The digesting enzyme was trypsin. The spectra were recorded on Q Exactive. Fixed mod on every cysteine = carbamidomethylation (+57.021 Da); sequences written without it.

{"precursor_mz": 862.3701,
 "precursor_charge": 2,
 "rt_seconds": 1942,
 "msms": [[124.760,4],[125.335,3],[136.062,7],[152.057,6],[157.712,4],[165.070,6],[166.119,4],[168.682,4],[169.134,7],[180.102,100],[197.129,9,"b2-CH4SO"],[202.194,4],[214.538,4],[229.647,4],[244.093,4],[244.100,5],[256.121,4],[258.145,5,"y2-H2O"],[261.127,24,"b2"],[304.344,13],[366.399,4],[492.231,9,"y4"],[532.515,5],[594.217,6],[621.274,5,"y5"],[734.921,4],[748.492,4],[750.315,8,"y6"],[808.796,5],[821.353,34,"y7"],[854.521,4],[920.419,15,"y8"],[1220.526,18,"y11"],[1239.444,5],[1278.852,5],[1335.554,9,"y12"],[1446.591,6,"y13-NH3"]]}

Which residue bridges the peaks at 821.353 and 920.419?
The gap amounts to 99.066; the matching residue is valine (V) at residue mass 99.068.

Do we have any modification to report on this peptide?
Yes, list oxidation on M2.

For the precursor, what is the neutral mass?
1722.726 Da, which is the difference m/z − 1.00728 multiplied by 2.

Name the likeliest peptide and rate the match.
IM(ox)QDGNEVAEEDTEK - confident

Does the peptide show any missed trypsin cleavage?
Missed cleavages: none.

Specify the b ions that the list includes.
b2.

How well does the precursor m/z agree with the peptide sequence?
Calculated m/z: 862.3700; error: +0.1 ppm.

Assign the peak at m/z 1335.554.
The ion y12 accounts for m/z 1335.554: the last 12 residues (DGNEVAEEDTEK), charge 1+.